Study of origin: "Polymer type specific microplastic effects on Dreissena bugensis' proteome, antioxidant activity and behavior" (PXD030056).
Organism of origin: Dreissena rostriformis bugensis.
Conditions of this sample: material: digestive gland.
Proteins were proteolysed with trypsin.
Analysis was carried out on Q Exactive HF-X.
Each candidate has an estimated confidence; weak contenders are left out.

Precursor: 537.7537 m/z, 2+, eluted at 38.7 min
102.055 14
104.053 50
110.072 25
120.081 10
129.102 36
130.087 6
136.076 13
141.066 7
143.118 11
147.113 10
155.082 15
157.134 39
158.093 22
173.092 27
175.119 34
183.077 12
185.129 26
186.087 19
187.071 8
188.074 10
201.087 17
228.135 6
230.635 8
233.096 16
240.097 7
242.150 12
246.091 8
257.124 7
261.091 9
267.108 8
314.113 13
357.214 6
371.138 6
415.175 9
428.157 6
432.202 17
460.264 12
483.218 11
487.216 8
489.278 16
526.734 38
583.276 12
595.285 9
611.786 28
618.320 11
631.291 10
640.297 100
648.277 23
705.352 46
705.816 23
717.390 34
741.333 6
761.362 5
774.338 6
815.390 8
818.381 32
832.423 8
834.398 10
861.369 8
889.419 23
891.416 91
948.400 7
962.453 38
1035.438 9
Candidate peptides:
  NAAGLSEPC(+57.02)R: 99%
Chemical formula: C42H71N15O16S; Monoisotopic mass: 1073.4924 Da; From protein: non-specific serine/threonine protein kinase (DPMN_000993, A0A9D4MKL8); Observed mass: 1073.493 Da; Stretches of unproven order: N1-A2, S6-E7, P8-C9
Identified fragments: immonium E at 102.055, a2 at 158.093, y1 at 175.119, b2 at 186.087, b3-NH3 at 240.097, b3 at 257.124, y3-NH3 at 415.175, y3 at 432.202, y5 at 648.277, y6 at 761.362, y7 at 818.381, y8 at 889.419
Further peaks fit a co-eluting peptide: LAGESESNLR [z=2] - b2 at 185.129, b3 at 242.150, y4 at 489.278, y5 at 618.320, y6 at 705.352, y7 at 834.398, y8 at 891.416, y9 at 962.453